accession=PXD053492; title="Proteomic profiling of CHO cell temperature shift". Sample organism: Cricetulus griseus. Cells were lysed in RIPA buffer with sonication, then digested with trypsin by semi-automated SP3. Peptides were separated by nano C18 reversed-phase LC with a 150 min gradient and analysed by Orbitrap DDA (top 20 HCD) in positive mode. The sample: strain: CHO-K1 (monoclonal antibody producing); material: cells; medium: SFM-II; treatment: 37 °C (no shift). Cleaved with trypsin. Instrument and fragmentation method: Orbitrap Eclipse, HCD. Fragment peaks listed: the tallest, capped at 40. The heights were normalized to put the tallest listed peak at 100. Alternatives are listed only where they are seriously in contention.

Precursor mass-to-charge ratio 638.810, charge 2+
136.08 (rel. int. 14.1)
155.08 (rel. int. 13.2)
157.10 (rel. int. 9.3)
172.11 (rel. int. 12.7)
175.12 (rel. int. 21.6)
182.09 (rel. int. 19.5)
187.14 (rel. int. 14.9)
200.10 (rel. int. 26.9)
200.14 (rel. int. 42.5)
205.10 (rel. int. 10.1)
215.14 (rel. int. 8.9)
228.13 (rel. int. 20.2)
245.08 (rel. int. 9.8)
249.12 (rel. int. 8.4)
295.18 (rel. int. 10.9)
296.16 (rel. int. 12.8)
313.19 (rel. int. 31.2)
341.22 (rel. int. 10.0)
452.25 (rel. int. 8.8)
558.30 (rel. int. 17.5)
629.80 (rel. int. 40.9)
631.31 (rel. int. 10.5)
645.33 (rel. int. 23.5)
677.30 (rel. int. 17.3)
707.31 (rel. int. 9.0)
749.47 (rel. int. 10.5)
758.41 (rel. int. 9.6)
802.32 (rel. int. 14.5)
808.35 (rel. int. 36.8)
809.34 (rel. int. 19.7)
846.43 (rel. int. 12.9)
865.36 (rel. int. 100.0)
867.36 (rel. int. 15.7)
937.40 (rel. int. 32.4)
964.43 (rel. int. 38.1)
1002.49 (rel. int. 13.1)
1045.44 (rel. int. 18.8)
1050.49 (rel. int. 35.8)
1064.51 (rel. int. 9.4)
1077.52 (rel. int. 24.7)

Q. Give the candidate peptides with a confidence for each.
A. QALVGMC(cam)VNER (confidence 99%)

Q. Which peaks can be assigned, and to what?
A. {"175.12": "y1", "677.30": "y5", "808.35": "y6", "865.36": "y7", "964.43": "y8", "1077.52": "y9", "200.10": "b2", "313.19": "b3", "182.09": "b2-H2O", "295.18": "b3-H2O", "296.16": "b3-NH3", "452.25": "b5-NH3", "172.11": "a2", "629.80": "precursor-H2O 2+", "157.10": "internal VG", "341.22": "internal ALVG"}

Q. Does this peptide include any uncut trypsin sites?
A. Zero.

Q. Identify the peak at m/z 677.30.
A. It is y5 at m/z 677.30: the last 5 residues (CVNER), charge 1+.